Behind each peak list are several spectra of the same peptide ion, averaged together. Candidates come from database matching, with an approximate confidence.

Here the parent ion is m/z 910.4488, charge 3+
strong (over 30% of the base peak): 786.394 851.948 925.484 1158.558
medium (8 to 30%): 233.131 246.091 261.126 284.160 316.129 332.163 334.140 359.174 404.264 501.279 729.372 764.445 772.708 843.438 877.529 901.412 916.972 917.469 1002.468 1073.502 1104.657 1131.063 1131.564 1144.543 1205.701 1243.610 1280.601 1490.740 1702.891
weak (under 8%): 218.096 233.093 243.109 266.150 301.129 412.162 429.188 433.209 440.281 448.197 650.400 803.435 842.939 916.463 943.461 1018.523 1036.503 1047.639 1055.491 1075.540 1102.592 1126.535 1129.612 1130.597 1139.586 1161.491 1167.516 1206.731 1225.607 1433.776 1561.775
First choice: YSTVQN(deam)WFPGDNNTGGILNFVTKR (prob. 70%); else YSTVQ(deam)NWFPGDNNTGGILNFVTKR (prob. 30%)
The fragments leave the site open.
Peak annotations (top candidate):
233.093  b_2-H2O
334.140  b_3-H2O
404.264  y_3
433.209  b_4-H2O
650.400  y_5
764.445  y_6
842.939  y_16-H2O++
843.438  y_16-NH3++
851.948  y_16++
877.529  y_7
916.972  y_17-NH3++
917.469  y_17-NH3++ isotope
925.484  y_17++
1018.523  y_18++
1047.639  y_9
1104.657  y_10
1131.063  y_20-H2O++
1131.564  y_20-NH3++
1205.701  y_11
1433.776  y_13
1702.891  y_16

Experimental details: The sample was taken from Escherichia coli. Note that fragmentation was by HCD.